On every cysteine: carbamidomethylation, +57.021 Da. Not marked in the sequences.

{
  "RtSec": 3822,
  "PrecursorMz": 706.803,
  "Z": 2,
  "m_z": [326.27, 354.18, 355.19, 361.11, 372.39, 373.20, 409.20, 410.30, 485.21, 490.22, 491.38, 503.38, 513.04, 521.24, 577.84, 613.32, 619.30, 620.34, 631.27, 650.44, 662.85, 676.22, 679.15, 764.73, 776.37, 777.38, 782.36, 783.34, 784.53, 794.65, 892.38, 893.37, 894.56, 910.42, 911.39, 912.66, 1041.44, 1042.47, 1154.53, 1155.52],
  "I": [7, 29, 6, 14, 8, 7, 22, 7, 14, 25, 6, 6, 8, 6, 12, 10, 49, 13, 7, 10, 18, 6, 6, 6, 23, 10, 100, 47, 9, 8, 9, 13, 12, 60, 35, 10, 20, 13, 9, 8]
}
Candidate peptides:
1. EELMQYEEGER - 0.99
Modifications: none; Explained intensity: 79%; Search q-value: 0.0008; Organism: Schizosaccharomyces pombe; Precursor neutral mass: 1411.591 Da; Residues whose order the peaks leave open: G9-R11
Assignments: y3 (361.11), y4 (490.22), y5 (619.30), y6 (782.36), y7 (910.42), y8 (1041.44), y8^2+ (521.24), y9 (1154.53), y9^2+ (577.84), b3 (372.39), b4 (503.38), b5 (631.27), y7-18 (892.38), y7-17 (893.37), b3-18 (354.18), b4-18 (485.21), b5-18 (613.32), b6-18 (776.37), y4 isotope (491.38), y5 isotope (620.34), b6-18 isotope (777.38), y6 isotope (783.34), y7 isotope (911.39), y8 isotope (1042.47), y9 isotope (1155.52)

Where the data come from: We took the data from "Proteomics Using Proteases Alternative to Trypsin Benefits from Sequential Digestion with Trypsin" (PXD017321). The sample was sourced from Schizosaccharomyces pombe OY26. Conditions of this sample: strain: oy26; material: whole cell lysate; extract: in-gel digest with AspN. Proteolysis was carried out with Asp-N. Note that the data were acquired on LTQ Orbitrap Elite with CID fragmentation. The fragment scans are low resolution (about ±0.5 m/z).